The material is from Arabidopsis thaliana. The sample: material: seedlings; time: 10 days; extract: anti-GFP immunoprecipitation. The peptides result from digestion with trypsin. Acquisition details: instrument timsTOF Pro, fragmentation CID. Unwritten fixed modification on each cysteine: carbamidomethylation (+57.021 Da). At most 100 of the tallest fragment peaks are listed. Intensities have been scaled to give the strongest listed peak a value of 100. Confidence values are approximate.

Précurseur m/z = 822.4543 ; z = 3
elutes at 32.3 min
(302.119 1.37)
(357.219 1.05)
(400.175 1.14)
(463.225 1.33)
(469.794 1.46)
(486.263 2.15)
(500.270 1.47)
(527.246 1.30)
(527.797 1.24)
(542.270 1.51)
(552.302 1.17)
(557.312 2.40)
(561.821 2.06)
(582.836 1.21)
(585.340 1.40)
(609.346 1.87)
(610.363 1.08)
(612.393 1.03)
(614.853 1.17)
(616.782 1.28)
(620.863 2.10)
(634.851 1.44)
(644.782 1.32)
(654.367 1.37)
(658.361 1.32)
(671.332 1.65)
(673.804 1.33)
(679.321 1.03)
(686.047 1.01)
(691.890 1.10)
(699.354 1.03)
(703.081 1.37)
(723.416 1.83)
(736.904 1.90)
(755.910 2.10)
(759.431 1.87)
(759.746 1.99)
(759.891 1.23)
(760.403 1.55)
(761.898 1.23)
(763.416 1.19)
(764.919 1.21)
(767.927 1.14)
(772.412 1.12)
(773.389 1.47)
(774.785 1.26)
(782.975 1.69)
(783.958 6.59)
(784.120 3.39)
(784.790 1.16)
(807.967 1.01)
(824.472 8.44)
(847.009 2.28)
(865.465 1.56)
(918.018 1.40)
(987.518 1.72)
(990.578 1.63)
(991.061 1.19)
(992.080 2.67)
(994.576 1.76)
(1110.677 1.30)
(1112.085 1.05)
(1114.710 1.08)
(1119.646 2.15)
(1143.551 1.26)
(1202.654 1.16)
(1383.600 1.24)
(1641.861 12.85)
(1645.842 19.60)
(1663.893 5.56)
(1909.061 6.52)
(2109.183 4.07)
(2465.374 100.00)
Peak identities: 609.346 (y5) | 824.472 (y7 +SK) | 994.576 (y9 +GI) | 847.009 (y16^2) | 1909.061 (y18 +TD) | 990.578 (y19^2 +A) | 2109.183 (y20 +E) | 784.120 (y22^3 +IK) | 357.219 (b3 +DIK) | 486.263 (b4 +E) | 557.312 (b5 +A) | 658.361 (b6 +T) | 773.389 (b7 +D) | 764.919 (b15^2) | 654.367 (b13-17^2) | 755.910 (b15-18^2) | 2465.374 (parent)
Possible peptides:
1. DIKEATDKPVAVGFGISKPEHVK (prob. 90%)
Modifications: none; Chemical formula: C111H181N29O34; Intensity explained: 55%; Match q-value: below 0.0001; Order not shown by the fragments: I2-K3, K8-F14, S17-K18, P19-K23